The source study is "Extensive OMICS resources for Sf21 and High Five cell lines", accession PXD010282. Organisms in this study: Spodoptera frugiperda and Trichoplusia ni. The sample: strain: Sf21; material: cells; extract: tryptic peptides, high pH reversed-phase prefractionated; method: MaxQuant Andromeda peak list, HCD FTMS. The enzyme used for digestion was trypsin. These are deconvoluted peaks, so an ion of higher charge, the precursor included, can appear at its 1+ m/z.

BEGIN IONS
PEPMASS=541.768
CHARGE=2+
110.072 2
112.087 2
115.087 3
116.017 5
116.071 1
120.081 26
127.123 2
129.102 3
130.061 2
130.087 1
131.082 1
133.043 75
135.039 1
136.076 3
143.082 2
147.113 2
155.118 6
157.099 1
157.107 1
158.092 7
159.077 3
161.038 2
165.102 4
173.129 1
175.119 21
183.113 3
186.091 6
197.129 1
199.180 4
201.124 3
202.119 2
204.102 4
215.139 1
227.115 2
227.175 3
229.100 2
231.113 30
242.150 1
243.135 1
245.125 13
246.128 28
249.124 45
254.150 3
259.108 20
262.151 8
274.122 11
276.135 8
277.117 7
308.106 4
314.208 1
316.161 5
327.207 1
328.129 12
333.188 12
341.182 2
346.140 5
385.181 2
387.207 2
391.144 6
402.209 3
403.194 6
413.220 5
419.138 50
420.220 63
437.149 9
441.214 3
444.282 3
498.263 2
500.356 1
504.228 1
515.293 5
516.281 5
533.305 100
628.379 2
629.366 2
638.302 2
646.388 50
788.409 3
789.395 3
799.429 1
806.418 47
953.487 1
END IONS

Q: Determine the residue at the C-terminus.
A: Arginine (R)

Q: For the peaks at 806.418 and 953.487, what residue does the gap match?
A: Gap 147.069: phenylalanine (F), residue mass 147.068.

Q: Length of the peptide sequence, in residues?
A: 9 amino acid residues.

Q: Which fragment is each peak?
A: 533.305 = y5 | 133.043 = imm C(cam) | 420.220 = y4 | 646.388 = y6 | 419.138 = b3-H2O | 806.418 = y7 | 249.124 = a2 | 246.128 = internal C[+57.0215]I-CO | 120.081 = imm F | 175.119 = y1 | 259.108 = b2-H2O | 245.125 = y2-NH3 | 333.188 = y3 | 274.122 = internal C[+57.0215]I | 437.149 = b3 | 262.151 = y2 | 158.092 = y1-NH3 | 277.117 = b2 | 403.194 = y4-NH3 | 516.281 = y5-NH3 | 515.293 = y5-H2O | 316.161 = y3-NH3 | 199.180 = internal IL-CO | 308.106 = internal FC[+57.0215] | 788.409 = y7-H2O | 402.209 = y4-H2O | 789.395 = y7-NH3 | 183.113 = internal LS-H2O | 227.175 = internal IL | 201.124 = internal LS | 159.077 = internal SA | 387.207 = internal C[+57.0215]IL | 112.087 = imm R-NH3 | 628.379 = y6-H2O | 629.366 = y6-NH3 | 314.208 = internal ILS | 173.129 = internal LS-CO | 953.487 = y8 | 131.082 = internal SA-CO | 157.107 = y1-H2O

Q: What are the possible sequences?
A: {"EFC[+57.0215]ILSASR": "99%"}

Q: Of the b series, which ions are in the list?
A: b2 and b3.

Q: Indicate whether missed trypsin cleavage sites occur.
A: The peptide contains none.

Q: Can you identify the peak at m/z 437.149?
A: m/z 437.149 is labelled b3, which refers to the first 3 residues (EFC), charge 1+.

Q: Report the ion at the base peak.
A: Ion y5 is the peak at m/z 533.305: the last 5 residues (LSASR), charge 1+.